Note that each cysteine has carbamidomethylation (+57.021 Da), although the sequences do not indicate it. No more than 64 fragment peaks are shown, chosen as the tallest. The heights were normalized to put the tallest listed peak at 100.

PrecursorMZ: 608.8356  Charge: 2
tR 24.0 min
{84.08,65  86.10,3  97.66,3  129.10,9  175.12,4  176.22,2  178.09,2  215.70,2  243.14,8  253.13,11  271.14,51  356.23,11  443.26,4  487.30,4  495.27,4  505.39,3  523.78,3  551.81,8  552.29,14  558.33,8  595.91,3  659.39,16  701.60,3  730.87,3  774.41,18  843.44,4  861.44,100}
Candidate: LK[GG]SDTAAAAVR
Chance of being right: 99%
PTMs: a diglycine remnant of ubiquitin on K2 | Error: -0.4 ppm | Share of listed intensity explained: 51% | Cleavages seen: 7 of 10 | Taxon: Mus musculus
Explained peaks: 175.12 = y1, 487.30 = y5, 558.33 = y6, 659.39 = y7, 774.41 = y8, 861.44 = y9, 552.29 = y10^2+, 356.23 = b2, 443.26 = b3, 843.44 = y9-H2O, 86.10 = imm. L/I

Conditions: Material from Mus musculus was analysed. Sample details: material: macrophages; treatment: lipopolysaccharide; extract: K-ε-GG ubiquitin remnant peptide enrichment. Proteolytic enzyme: trypsin. Run on Q Exactive, fragmented with HCD.